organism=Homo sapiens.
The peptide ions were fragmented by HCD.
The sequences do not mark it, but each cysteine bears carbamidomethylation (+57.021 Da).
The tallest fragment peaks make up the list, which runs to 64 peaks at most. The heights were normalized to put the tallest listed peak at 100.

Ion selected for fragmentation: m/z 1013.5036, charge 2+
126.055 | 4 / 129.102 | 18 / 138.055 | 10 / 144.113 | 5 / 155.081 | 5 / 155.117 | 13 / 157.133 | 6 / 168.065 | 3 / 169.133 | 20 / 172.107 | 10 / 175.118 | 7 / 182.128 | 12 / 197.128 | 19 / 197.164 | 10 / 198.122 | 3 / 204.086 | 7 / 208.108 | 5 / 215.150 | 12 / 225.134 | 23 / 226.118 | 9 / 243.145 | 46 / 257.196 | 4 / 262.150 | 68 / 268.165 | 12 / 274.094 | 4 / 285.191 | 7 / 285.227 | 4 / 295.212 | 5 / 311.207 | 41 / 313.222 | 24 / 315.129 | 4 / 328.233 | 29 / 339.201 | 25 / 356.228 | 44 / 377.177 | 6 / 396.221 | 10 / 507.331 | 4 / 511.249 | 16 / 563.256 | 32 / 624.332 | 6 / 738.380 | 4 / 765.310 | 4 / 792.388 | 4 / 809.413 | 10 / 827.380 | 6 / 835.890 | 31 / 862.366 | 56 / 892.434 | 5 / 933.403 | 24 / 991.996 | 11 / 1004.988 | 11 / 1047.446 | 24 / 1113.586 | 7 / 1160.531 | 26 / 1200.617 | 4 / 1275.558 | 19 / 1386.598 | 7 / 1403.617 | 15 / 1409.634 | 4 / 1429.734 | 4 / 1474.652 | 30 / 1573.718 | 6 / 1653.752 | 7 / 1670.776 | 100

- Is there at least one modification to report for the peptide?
  Yes, this peptide has carbamylation on the N-terminus.

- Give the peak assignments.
  175.118 y1 +R | 262.150 y2 +S | 377.177 y3 +D | 563.256 y4 +W | 765.310 y6 +SD | 862.366 y7 +P | 933.403 y8 +A | 1047.446 y9 +N | 1160.531 y10 +L | 1275.558 y11 +D | 1403.617 y12 +Q | 1474.652 y13 +A | 1573.718 y14 +V | 1670.776 y15 +P | 835.890 y15 2+ | 892.434 y16 2+ +I | 172.107 b1 +[Carbamyl]-K | 243.145 b2 +A | 356.228 b3 +I | 1386.598 y12-NH3 | 1653.752 y15-NH3 | 827.380 y15-NH3 2+ | 225.134 b2-H2O | 226.118 b2-NH3 | 339.201 b3-NH3 | 144.113 a1 | 215.150 a2 | 328.233 a3 | 1004.988 p-NH3 2+ | 169.133 int(PV-CO) | 197.128 int(PV) | 268.165 int(PVA) | 315.129 int(AQD) | 396.221 int(PVAQ) | 511.249 int(PVAQD) | 624.332 int(PVAQDL)

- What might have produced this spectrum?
  [Carbamyl]-KAIPVAQDLNAPSDWDSR
Posterior probability: 99%
Next best: none found

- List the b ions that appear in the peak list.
  b1, b2 and b3.

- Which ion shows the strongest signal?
  mz=1670.776; ion=y15; description=the last 15 residues (PVAQDLNAPSDWDSR), charge 1+

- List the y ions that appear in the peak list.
  y1, y2, y3, y4, y6, y7, y8, y9, y10, y11, y12, y13, y14, y15 and y16.

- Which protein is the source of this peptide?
  Osteopontin (SPP1, P10451), residues 203 to 220.